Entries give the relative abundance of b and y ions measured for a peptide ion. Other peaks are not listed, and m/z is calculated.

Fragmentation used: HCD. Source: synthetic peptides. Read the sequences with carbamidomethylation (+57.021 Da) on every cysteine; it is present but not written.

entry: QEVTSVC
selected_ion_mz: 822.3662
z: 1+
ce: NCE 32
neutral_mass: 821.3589
mz: [179.048, 258.108, 278.117, 357.177, 365.149, 458.225, 466.197, 545.257, 565.265, 644.325]
intensity: [78, 100, 53, 68, 14, 18, 23, 16, 5, 5]
ion: ["y1", "b2", "y2", "b3", "y3", "b4", "y4", "b5", "y5", "b6"]

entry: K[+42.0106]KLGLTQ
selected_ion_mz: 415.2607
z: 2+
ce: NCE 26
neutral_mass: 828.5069
mz: [147.076, 248.124, 291.702, 299.208, 342.226, 361.208, 412.292, 418.230, 469.313, 531.314, 582.397, 659.409, 683.445]
intensity: [100, 54, 2, 18, 9, 1, 17, 1, 7, 6, 41, 7, 49]
ion: ["y1", "y2", "b5^2", "b2", "b6^2", "y3", "b3", "y4", "b4", "y5", "b5", "y6", "b6"]

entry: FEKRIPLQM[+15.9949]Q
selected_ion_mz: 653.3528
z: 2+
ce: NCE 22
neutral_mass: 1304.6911
mz: [147.076, 277.118, 294.112, 405.213, 422.170, 506.801, 515.297, 535.254, 561.314, 579.819, 580.318, 632.307, 674.398, 745.391, 771.451, 884.535, 901.492, 1012.594, 1029.587, 1158.630, 1159.629]
intensity: [14, 6, 51, 3, 14, 9, 100, 4, 20, 2, 93, 80, 76, 13, 10, 20, 12, 43, 8, 9, 9]
ion: ["y1", "b2", "y2", "b3", "y3", "b8^2", "y8^2", "y4", "b4", "y9^2", "b9^2", "y5", "b5", "y6", "b6", "b7", "y7", "b8", "y8", "y9", "b9"]

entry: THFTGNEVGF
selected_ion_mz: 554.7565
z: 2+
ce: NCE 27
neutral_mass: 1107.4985
mz: [166.086, 223.108, 239.114, 322.176, 386.182, 394.172, 443.706, 451.219, 472.217, 487.230, 544.251, 658.294, 787.337, 886.405, 943.427]
intensity: [56, 90, 7, 9, 7, 17, 2, 2, 4, 4, 4, 15, 100, 67, 32]
ion: ["y1", "y2", "b2", "y3", "b3", "b7^2", "b8^2", "y4", "b9^2", "b4", "b5", "b6", "b7", "b8", "b9"]

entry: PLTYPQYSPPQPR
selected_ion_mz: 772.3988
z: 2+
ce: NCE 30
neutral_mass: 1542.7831
mz: [211.144, 272.172, 312.192, 475.255, 497.283, 535.275, 572.308, 594.336, 616.807, 681.368, 844.431, 863.430, 950.462, 972.490, 1069.542, 1232.606, 1333.654, 1446.738]
intensity: [18, 4, 32, 10, 2, 21, 1, 21, 7, 14, 11, 2, 2, 6, 100, 11, 13, 2]
ion: ["b2", "y2", "b3", "b4", "y4", "y9^2", "b5", "y5", "y10^2", "y6", "y7", "b7", "b8", "y8", "y9", "y10", "y11", "y12"]

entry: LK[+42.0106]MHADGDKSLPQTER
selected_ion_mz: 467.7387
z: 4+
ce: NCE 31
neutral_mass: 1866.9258
mz: [175.119, 276.652, 284.197, 304.162, 312.170, 315.664, 369.684, 372.206, 405.209, 413.545, 415.237, 455.708, 479.769, 485.239, 519.755, 528.919, 533.268, 552.296, 563.271, 565.794, 585.621, 619.814, 623.307, 630.321, 658.826, 727.355, 738.360, 743.405, 792.875, 830.437, 910.409, 1038.504, 1125.536]
intensity: [10, 10, 16, 3, 2, 49, 3, 2, 26, 2, 4, 2, 3, 8, 3, 10, 22, 8, 17, 7, 23, 3, 8, 100, 14, 7, 2, 8, 1, 12, 8, 1, 2]
ion: ["y1", "b4^2", "b2", "y2", "b5^2", "y5^2", "b6^2", "y6^2", "y3", "b11^3", "b3", "b8^2", "y8^2", "y13^3", "b9^2", "y14^3", "y4", "b4", "b10^2", "y10^2", "y15^3", "b11^2", "y11^2", "y5", "y12^2", "y13^2", "b6", "y6", "y14^2", "y7", "b8", "b9", "b10"]

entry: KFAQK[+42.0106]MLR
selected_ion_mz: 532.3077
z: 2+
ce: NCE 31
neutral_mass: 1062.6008
mz: [175.119, 276.171, 288.203, 347.208, 359.207, 419.243, 468.260, 475.266, 589.349, 645.372, 717.408, 776.412, 788.445, 889.496, 935.513]
intensity: [12, 8, 3, 2, 2, 7, 3, 2, 15, 2, 21, 3, 100, 3, 98]
ion: ["y1", "b2", "y2", "b3", "y5^2", "y3", "y7^2", "b4", "y4", "b5", "y5", "b6", "y6", "b7", "y7"]

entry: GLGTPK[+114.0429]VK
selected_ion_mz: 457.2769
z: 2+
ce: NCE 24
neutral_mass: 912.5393
mz: [147.113, 171.113, 228.134, 246.181, 293.190, 329.182, 343.713, 372.224, 428.766, 585.372, 668.373, 686.420, 743.441]
intensity: [3, 27, 10, 2, 12, 23, 2, 3, 2, 100, 1, 9, 81]
ion: ["y1", "b2", "b3", "y2", "y4^2", "b4", "y5^2", "y6^2", "y7^2", "y4", "b6", "y5", "y6"]

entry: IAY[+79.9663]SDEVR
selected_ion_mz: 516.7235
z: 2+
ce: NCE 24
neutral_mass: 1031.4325
mz: [175.119, 185.128, 274.187, 403.230, 428.158, 460.181, 518.257, 605.289, 630.217, 759.260, 848.319, 919.356]
intensity: [11, 33, 14, 7, 12, 59, 6, 21, 4, 5, 100, 80]
ion: ["y1", "b2", "y2", "y3", "b3", "y7^2", "y4", "y5", "b5", "b6", "y6", "y7"]

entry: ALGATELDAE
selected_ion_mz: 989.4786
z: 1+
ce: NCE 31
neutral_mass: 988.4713
mz: [148.060, 219.098, 242.150, 313.187, 414.235, 543.277, 771.388]
intensity: [21, 30, 77, 44, 41, 100, 25]
ion: ["y1", "y2", "b3", "b4", "b5", "b6", "b8"]

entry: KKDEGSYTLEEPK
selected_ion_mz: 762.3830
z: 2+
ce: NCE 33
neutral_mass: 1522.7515
mz: [147.113, 244.166, 257.197, 372.224, 373.208, 501.267, 502.251, 558.288, 576.283, 615.335, 640.804, 689.330, 698.336, 716.383, 808.384, 879.446, 909.431, 966.478, 1022.515, 1023.499, 1151.558, 1152.542, 1267.569, 1280.600, 1377.653, 1395.664]
intensity: [10, 100, 14, 7, 7, 6, 8, 2, 3, 5, 2, 5, 32, 6, 5, 5, 4, 4, 7, 18, 13, 21, 33, 36, 1, 9]
ion: ["y1", "y2", "b2", "b3", "y3", "b4", "y4", "b5", "b10^2", "y5", "b11^2", "b12^2", "y12^2", "y6", "b7", "y7", "b8", "y8", "b9", "y9", "b10", "y10", "y11", "b11", "b12", "y12"]

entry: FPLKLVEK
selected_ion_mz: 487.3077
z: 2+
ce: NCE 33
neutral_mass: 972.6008
mz: [147.113, 245.128, 276.155, 358.213, 365.247, 375.224, 413.773, 486.307, 488.308, 599.392, 616.403, 698.460, 729.487, 826.540]
intensity: [14, 10, 7, 3, 3, 7, 100, 2, 13, 4, 24, 5, 33, 25]
ion: ["y1", "b2", "y2", "b3", "y6^2", "y3", "y7^2", "b4", "y4", "b5", "y5", "b6", "y6", "y7"]

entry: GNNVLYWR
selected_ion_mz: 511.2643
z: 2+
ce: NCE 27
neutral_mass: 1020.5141
mz: [172.072, 175.119, 286.115, 361.198, 385.183, 498.267, 524.262, 637.346, 736.414, 850.457]
intensity: [16, 7, 24, 15, 13, 3, 51, 100, 17, 15]
ion: ["b2", "y1", "b3", "y2", "b4", "b5", "y3", "y4", "y5", "y6"]

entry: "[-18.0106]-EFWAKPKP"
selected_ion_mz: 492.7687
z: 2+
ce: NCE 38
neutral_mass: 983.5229
mz: [116.071, 244.166, 259.108, 341.218, 363.719, 445.187, 469.313, 516.224, 540.350, 726.430, 741.372, 869.467]
intensity: [100, 11, 4, 28, 2, 39, 13, 5, 18, 5, 4, 1]
ion: ["y1", "y2", "b2", "y3", "y6^2", "b3", "y4", "b4", "y5", "y6", "b6", "b7"]